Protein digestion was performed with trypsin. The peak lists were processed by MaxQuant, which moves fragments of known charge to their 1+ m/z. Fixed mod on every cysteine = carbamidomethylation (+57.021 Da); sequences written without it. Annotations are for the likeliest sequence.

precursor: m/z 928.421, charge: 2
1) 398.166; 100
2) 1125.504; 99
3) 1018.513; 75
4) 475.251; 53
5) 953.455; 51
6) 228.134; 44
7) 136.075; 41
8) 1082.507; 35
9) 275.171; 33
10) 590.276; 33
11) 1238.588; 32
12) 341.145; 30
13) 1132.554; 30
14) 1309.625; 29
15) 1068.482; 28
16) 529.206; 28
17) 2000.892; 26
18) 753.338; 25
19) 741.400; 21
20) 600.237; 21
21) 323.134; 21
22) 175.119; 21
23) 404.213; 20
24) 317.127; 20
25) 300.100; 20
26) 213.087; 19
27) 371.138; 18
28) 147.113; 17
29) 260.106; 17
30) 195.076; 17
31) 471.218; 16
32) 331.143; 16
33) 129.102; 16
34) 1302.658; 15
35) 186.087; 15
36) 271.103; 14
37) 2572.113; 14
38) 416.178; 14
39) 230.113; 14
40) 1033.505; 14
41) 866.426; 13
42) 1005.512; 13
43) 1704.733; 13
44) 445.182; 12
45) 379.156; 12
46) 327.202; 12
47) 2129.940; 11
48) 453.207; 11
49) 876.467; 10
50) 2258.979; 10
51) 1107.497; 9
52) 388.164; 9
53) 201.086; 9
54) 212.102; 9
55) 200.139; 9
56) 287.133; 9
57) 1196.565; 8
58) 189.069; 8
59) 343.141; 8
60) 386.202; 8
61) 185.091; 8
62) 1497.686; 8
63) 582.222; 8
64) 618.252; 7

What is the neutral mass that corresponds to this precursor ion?
1854.827 Da = 2 × (m/z − 1.00728).

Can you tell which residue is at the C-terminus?
Lysine [K].

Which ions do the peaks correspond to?
y1 147.113, y3 275.171, y4 404.213, y5 475.251, y6 590.276, y7 753.338, y8 866.426, y9 953.455, y10 1068.482, y11 1125.504, y12 1238.588, y13 1309.625, y15 1497.686, b4 416.178, b6 618.252, y1-H2O 129.102, y2-H2O 200.139, y4-H2O 386.202, y11-H2O 1107.497, b2-H2O 213.087, b3-H2O 341.145, b4-H2O 398.166, b5-H2O 529.206, b6-H2O 600.237, internal QG 186.087, internal GM 189.069, internal AE 201.086, internal TQ-H2O 212.102, internal TQ 230.113, internal GMA 260.106, internal TQG 287.133, internal QGM 317.127, internal QGMA 388.164, immonium Y 136.075

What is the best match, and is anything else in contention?
ETQGMAIGN[Deamidated]SLYDAEGAK, 99%

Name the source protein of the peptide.
Phosphoglycerate kinase (LOC118262502, A0A0K2CTV7, Spodoptera frugiperda), residues 245 to 262.

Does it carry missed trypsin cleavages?
No.